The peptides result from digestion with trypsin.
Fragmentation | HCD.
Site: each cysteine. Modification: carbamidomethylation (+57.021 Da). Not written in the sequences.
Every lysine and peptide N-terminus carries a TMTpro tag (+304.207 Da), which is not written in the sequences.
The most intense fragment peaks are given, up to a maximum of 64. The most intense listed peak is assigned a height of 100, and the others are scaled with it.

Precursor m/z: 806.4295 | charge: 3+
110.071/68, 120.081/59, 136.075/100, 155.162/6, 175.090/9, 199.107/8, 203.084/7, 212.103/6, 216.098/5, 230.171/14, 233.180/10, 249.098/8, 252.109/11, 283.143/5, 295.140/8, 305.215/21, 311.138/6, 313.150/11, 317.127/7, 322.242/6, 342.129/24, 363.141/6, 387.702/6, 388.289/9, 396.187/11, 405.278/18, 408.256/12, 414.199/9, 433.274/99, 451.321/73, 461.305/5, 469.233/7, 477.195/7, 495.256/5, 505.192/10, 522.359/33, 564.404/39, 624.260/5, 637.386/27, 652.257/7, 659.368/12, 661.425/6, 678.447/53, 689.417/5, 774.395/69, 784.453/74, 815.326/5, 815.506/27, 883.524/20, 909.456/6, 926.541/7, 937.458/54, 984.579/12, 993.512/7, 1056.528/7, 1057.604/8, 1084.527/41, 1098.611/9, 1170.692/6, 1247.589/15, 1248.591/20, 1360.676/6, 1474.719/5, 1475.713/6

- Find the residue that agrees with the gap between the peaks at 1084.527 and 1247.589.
  That is a gap of 163.062, so it matches tyrosine (Y) (residue mass 163.063).

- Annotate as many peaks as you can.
  451.321  y1 +K
564.404  y2 +L
678.447  y3 +N
815.506  y4 +H
408.256  y4^2
1057.604  y6 +NQ
1170.692  y7 +L
433.274  b1 +Q
659.368  b3 +PE
774.395  b4 +D
937.458  b5 +Y
1084.527  b6 +F
1247.589  b7 +Y
1360.676  b8 +L
1474.719  b9 +N
661.425  y3-NH3
926.541  y5-NH3
405.278  a1
1056.528  a6
252.109  HN internal
283.143  YF-CO internal
311.138  YF internal
342.129  PED internal
505.192  PEDY internal
652.257  PEDYF internal
815.326  PEDYFY internal
110.071  immonium H
120.081  immonium F
136.075  immonium Y
305.215  tag ion
1248.591  b7+i
1475.713  b9+i

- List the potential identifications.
  1) QPEDYFYLNQHNLK: secure

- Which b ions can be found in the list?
  b1, b3, b4, b5, b6, b7, b8 and b9.

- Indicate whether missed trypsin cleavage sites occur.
  Zero.

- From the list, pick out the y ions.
  y1, y2, y3, y4, y6 and y7.